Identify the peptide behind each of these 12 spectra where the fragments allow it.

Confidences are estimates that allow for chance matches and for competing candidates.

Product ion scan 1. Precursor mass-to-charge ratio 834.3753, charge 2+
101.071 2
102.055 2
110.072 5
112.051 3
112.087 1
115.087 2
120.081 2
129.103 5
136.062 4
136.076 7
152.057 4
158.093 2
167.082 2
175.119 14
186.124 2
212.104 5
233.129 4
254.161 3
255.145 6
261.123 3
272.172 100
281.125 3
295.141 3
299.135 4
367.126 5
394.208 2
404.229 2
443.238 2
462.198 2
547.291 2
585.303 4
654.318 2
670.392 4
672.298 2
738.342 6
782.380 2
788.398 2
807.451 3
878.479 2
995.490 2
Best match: YPNSLNVQS[+79.9663]PTDPR
Reliability: secure, 99%
Error: +0.5 ppm | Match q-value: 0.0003 | From protein: Uncharacterized protein (NCU03260, Q7SEG8)
Fragment ions: 175.119 y1; 272.172 y2; 585.303 y5; 261.123 b2; 462.198 b4; 788.398 b7; 158.093 y1-NH3; 254.161 y2-H2O; 255.145 y2-NH3; 654.318 y6-H3PO4; 782.380 y7-H3PO4; 995.490 y9-H3PO4; 672.298 b6-NH3; 233.129 a2; 212.104 internal PN; 281.125 internal PNS-H2O; 299.135 internal PNS; 101.071 immonium Q; 112.087 immonium R-NH3; 136.076 immonium Y

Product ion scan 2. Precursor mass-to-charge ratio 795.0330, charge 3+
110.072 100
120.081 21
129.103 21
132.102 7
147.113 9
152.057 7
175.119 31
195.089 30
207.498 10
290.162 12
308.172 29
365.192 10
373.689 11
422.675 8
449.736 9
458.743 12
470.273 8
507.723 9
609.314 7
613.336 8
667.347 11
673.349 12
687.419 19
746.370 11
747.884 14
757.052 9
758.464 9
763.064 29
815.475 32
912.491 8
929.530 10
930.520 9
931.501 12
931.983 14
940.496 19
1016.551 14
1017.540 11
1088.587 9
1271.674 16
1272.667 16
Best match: LGHGS[+79.9663]SLRGS[+79.9663]PSASNGAGQTLLR
Reliability: uncertain, 40%
Close rivals: LGHGSS[+79.9663]LRGS[+79.9663]PSASNGAGQTLLR - uncertain, 40%; LGHGS[+79.9663]S[+79.9663]LRGSPSASNGAGQTLLR - outside chance, 5%
The site of the modification is ambiguous.
From protein: ubiquitinyl hydrolase 1 (NCU00480, Q7RWU7)
Fragment ions under the best match: 175.119 y1; 687.419 y6; 758.464 y7; 815.475 y8; 929.530 y9; 1016.551 y10; 1271.674 y13; 308.172 b3; 365.192 b4; 912.491 y9-NH3; 290.162 b3-H2O; 507.723 b10-H3PO4^2; 195.089 internal GH; 110.072 immonium H; 1272.667 y13+i

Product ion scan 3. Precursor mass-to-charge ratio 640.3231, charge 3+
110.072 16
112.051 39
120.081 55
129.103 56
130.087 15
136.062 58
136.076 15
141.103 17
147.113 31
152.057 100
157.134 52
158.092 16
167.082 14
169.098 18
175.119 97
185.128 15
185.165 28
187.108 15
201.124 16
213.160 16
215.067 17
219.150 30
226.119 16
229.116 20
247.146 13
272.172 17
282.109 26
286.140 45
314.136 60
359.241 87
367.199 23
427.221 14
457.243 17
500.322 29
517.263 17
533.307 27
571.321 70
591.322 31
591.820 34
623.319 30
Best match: [+42.0106]-GDVLVETPAS[+79.9663]VTQPQKK
Reliability: uncertain, 45%
Close rivals: [+42.0106]-GDVLVETPASVT[+79.9663]QPQKK - uncertain, 40%; [+42.0106]-GDVLVET[+79.9663]PASVTQPQKK - outside chance, 5%
The site of the modification is ambiguous.
From protein: 26S proteasome regulatory subunit 6B homolog (rpt-3, Q7RVB2)
Fragment ions under the best match: 147.113 y1; 500.322 y4; 215.067 b2; 314.136 b3; 427.221 b4; 129.103 y1-H2O; 130.087 y1-NH3; 533.307 y10-H3PO4^2; 286.140 a3

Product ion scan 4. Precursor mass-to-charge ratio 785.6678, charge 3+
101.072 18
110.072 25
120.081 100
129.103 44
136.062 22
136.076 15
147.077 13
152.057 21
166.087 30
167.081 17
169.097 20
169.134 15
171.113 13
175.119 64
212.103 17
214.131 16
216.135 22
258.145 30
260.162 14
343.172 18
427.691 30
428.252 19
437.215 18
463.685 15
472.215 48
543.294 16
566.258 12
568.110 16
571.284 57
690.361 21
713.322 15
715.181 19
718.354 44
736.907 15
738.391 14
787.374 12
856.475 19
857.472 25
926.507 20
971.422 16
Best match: SGLAGETYS[+79.9663]PVNQNGSFEFDR
Reliability: uncertain, 60%
Close rivals: SGLAGETY[+79.9663]SPVNQNGSFEFDR - outside chance, 15%; SGLAGET[+79.9663]YSPVNQNGSFEFDR - outside chance, 10%
The site of the modification is ambiguous.
From protein: PH domain-containing protein (NCU07876, Q7SB17)
Fragment ions under the best match: 175.119 y1; 437.215 y3; 566.258 y4; 713.322 y5; 971.422 y8; 258.145 b3; 101.072 immonium Q; 120.081 immonium F; 136.076 immonium Y

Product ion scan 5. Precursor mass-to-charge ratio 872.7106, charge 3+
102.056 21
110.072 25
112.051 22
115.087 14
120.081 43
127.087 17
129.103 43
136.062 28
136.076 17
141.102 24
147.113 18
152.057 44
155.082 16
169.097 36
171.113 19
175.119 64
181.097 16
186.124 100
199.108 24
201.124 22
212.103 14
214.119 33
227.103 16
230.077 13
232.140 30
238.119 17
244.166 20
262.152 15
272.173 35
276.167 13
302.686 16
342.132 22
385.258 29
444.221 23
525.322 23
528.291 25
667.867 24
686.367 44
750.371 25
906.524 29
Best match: TS[+79.9663]AATM[+15.9949]SSNPGT[+79.9663]PPFSPGLNPGVPR
Reliability: outside chance, 15%
Close rivals: T[+79.9663]SAATM[+15.9949]SSNPGT[+79.9663]PPFSPGLNPGVPR - outside chance, 10%; TSAAT[+79.9663]M[+15.9949]SSNPGT[+79.9663]PPFSPGLNPGVPR - outside chance, 5%; TSAATM[+15.9949]SSNPGT[+79.9663]PPFS[+79.9663]PGLNPGVPR - outside chance, 5%
The site of the modification is ambiguous.
Fragment ions under the best match: 175.119 y1; 272.173 y2; 186.124 y3^2; 525.322 y5; 906.524 y9; 667.867 y13^2; 120.081 immonium F

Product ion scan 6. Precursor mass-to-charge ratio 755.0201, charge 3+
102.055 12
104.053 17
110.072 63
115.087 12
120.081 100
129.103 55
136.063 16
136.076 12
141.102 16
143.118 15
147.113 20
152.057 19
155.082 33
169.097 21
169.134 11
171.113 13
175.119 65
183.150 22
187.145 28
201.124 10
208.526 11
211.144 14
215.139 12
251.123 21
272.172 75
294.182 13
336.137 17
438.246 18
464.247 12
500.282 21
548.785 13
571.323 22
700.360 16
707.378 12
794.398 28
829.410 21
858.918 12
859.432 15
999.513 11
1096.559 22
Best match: TISEDDEMVFPGIEEAPLDR
Reliability: probable, 90%
Error: +1.0 ppm | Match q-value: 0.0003 | From protein: Orotidine 5'-phosphate decarboxylase (pyr-4, P05035)
Fragment ions: 175.119 y1; 500.282 y4; 571.323 y5; 700.360 y6; 829.410 y7; 999.513 y9; 1096.559 y10; 548.785 y10^2; 215.139 b2; 187.145 a2; 102.055 immonium E; 104.053 immonium M; 120.081 immonium F

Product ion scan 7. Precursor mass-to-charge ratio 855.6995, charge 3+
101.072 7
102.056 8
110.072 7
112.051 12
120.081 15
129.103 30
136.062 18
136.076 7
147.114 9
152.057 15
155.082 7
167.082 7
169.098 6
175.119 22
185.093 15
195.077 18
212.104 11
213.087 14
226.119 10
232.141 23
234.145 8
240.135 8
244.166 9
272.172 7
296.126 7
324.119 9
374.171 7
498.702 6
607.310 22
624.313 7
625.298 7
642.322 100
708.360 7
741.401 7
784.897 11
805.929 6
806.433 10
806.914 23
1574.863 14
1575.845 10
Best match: [+42.0106]-STENGTTDTTLAGT[+79.9663]AEANTPFESK
Reliability: outside chance, 20%
Close rivals: [+42.0106]-STENGTTDTTLAGTAEANT[+79.9663]PFESK - outside chance, 10%; [+42.0106]-S[+79.9663]TENGTTDTTLAGTAEANTPFESK - outside chance, 10%; [+42.0106]-STENGTTDTT[+79.9663]LAGTAEANTPFESK - outside chance, 5%
The site of the modification is ambiguous.
Fragment ions under the best match: 147.114 y1; 234.145 y2; 607.310 y5; 708.360 y6; 129.103 y1-H2O; 213.087 b2-H2O; 102.056 a1; 120.081 immonium F

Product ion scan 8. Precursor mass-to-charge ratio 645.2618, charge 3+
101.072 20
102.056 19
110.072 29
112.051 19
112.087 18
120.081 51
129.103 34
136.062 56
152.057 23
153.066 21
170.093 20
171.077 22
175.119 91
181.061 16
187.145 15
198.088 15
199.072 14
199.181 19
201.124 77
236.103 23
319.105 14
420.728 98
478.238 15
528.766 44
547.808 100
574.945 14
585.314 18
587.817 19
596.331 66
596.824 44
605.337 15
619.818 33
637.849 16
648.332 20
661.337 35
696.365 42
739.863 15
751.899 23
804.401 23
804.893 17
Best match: QSS[+79.9663]NTS[+79.9663]LTDFNTFRR
Reliability: uncertain, 45%
Close rivals: QS[+79.9663]SNTS[+79.9663]LTDFNTFRR - outside chance, 20%; QSSNT[+79.9663]S[+79.9663]LTDFNTFRR - outside chance, 20%
The site of the modification is ambiguous.
From protein: non-specific serine/threonine protein kinase (stk-10, V5IQP2)
Fragment ions under the best match: 175.119 y1; 420.728 y6^2; 478.238 y7^2; 528.766 y8^2; 619.818 y10-H3PO4^2; 198.088 b2-H2O; 199.072 b2-NH3; 101.072 a1; 112.087 immonium R-NH3; 120.081 immonium F

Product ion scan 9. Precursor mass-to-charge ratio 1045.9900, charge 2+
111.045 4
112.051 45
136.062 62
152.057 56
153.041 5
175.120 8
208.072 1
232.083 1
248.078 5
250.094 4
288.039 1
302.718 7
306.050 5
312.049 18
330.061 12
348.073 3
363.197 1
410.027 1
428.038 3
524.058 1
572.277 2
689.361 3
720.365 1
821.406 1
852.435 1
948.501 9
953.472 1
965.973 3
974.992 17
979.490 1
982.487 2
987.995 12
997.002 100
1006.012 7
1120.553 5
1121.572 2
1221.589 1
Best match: TSTTGVS[+79.9663]RTPTTTSSAASAAR
Reliability: uncertain, 45%
Close rivals: TSTT[+79.9663]GVSRTPTTTSSAASAAR - outside chance, 25%; T[+79.9663]STTGVSRTPTTTSSAASAAR - outside chance, 5%
The site of the modification is ambiguous.
Fragment ions under the best match: 175.120 y1; 720.365 y8; 821.406 y9; 1120.553 y12; 1221.589 y13; 689.361 y14^2; 852.435 y18-H3PO4^2; 997.002 parent-H3PO4^2

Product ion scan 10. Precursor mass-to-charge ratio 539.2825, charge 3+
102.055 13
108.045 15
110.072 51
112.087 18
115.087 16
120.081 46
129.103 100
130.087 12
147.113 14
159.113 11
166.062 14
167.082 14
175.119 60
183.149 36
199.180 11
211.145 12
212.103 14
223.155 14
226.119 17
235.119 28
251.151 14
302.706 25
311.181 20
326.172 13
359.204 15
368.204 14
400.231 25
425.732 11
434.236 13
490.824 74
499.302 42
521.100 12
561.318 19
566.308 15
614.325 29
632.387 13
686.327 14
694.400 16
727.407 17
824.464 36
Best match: RAT[+79.9663]GPTKPLDVPQR
Reliability: probable, 85%
Close rivals: RATGPT[+79.9663]KPLDVPQR - outside chance, 10%
The site of the modification is ambiguous.
Error: +0.8 ppm | From protein: TBC domain-containing protein (NCU03330, Q1K4P9)
Fragment ions under the best match: 175.119 y1; 400.231 y3; 499.302 y4; 614.325 y5; 727.407 y6; 824.464 y7; 311.181 b3-H3PO4; 368.204 b4-H3PO4; 566.308 b6-H3PO4; 694.400 b7-H3PO4; 326.172 internal PLD; 112.087 immonium R-NH3

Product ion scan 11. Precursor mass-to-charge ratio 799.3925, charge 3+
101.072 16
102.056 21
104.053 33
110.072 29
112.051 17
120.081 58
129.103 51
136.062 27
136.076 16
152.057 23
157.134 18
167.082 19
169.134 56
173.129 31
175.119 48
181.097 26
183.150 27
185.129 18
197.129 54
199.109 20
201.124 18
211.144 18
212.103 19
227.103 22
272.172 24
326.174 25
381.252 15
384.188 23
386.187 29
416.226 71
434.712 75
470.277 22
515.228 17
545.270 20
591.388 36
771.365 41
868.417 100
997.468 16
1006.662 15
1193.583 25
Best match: AILT[+79.9663]PIPTANMPVEPPEEPGSR
Reliability: probable, 90%
Error: +2.6 ppm | From protein: GTPase-activating protein gyp3 (NCU04514, Q7RY49)
Fragment ions: 175.119 y1; 416.226 y4; 545.270 y5; 771.365 y7; 386.187 y7^2; 868.417 y8; 434.712 y8^2; 997.468 y9; 1193.583 y11; 185.129 b2; 381.252 b4-H3PO4; 591.388 b6-H3PO4; 157.134 a2; 169.134 internal PV-CO; 181.097 internal PT-H2O; 183.150 internal PI-CO; 197.129 internal PV; 199.109 internal PT; 211.144 internal PI; 227.103 internal EP; 326.174 internal PVE; 384.188 internal PTAN; 515.228 internal PTANM; 102.056 immonium E; 104.053 immonium M

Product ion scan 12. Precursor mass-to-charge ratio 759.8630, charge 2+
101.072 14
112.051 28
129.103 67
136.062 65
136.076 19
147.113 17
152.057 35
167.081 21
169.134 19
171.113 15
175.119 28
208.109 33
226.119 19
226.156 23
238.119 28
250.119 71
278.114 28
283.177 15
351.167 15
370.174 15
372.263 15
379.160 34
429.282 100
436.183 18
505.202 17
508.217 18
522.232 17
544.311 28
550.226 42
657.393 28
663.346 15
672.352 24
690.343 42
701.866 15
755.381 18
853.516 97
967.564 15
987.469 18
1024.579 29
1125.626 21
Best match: [+42.0106]-SS[+79.9663]PTGNPVLDGPKK
Reliability: favoured, 70%
Close rivals: [+42.0106]-S[+79.9663]SPTGNPVLDGPKK - outside chance, 30%
The site of the modification is ambiguous.
From protein: Cystathionine beta-lyase (NCU00522, Q7SCL5)
Fragment ions under the best match: 147.113 y1; 372.263 y3; 429.282 y4; 544.311 y5; 657.393 y6; 853.516 y8; 967.564 y9; 1024.579 y10; 1125.626 y11; 129.103 y1-H2O; 283.177 internal GPK; 370.174 internal PTGN

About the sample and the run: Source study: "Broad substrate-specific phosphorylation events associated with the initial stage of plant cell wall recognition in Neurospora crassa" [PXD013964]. The analysed material came from Neurospora crassa. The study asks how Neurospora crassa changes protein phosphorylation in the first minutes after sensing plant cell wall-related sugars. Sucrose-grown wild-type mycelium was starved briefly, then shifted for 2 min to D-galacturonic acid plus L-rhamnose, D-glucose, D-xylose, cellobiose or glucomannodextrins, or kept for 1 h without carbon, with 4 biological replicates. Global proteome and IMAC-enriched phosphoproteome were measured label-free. For digestion, trypsin was used. Instrument of acquisition: Q Exactive.